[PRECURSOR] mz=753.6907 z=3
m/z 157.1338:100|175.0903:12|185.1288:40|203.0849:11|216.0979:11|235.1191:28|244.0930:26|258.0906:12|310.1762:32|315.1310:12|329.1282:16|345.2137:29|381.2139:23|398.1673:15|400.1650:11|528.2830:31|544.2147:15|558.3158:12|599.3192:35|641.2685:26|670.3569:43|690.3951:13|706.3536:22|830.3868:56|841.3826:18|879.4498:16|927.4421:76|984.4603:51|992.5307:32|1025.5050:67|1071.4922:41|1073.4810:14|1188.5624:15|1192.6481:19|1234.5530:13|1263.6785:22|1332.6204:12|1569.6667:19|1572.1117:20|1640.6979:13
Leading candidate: AIISPHAGYDYSGPC[+57.0215]AAFAYK
How sure: 99%
Other contenders: none
Mods: carbamidomethylation on C15
Chemical formula: C104H147N25O30S
Explained intensity: 72%
Bonds covered: 13 of 20
Precursor neutral mass: 2258.050 Da
Matched peaks: a2 (157.1338), b2 (185.1288), internal PH (235.1191), internal PC[+57.0215] (258.0906), y2 (310.1762), internal PC[+57.0215]A (329.1282), y3 (381.2139), internal PC[+57.0215]AA (400.1650), y4 (528.2830), y5 (599.3192), internal PHAGYD (641.2685), y6 (670.3569), b7 (690.3951), y7 (830.3868), y8 (927.4421), y9 (984.4603), b10 (1025.5050), y10 (1071.4922), b11 (1188.5624), y11 (1234.5530), b13 (1332.6204), y14 (1569.6667), y15 (1640.6979)

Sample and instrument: Sample from Schistosoma mansoni. Sample conditions: material: esophageal fragment; time: adult, 45 days after mouse infection. Proteolytic enzyme: trypsin.